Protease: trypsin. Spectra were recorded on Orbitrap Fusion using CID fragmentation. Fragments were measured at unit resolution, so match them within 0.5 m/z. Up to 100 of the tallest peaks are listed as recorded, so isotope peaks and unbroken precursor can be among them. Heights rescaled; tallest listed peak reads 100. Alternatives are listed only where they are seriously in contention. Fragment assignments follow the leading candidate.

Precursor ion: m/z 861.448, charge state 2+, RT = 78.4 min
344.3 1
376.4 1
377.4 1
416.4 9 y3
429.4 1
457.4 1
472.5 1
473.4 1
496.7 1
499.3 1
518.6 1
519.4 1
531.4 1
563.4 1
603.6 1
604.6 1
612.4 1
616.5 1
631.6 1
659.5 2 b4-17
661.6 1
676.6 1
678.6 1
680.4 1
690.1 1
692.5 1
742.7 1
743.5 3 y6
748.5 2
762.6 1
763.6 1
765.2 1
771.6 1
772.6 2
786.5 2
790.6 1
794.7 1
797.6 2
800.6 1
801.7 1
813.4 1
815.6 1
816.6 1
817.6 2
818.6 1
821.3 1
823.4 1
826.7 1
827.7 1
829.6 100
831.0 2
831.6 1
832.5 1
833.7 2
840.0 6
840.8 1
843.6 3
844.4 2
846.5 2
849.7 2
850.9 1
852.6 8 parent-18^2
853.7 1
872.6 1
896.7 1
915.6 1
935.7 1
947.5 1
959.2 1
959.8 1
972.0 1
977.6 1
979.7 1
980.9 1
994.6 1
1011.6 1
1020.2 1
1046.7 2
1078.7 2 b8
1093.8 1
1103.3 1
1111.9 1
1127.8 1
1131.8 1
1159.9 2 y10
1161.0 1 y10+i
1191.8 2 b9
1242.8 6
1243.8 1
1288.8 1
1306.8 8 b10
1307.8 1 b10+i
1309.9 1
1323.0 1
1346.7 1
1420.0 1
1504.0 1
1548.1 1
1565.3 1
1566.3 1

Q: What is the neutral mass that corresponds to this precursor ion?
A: In daltons, 1720.881, from (m/z − 1.00728) × 2.

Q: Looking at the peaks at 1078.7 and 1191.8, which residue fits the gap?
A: The observed gap, 113.1, agrees with the residue mass of leucine or isoleucine (L/I), 113.1.

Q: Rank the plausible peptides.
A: [TMT6plex]-GM[Oxidation]ELSSEVLDIQR (0.99)

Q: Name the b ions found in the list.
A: b8, b9 and b10.

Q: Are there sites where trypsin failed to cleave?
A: Count: 0.

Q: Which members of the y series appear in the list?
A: y3, y6 and y10.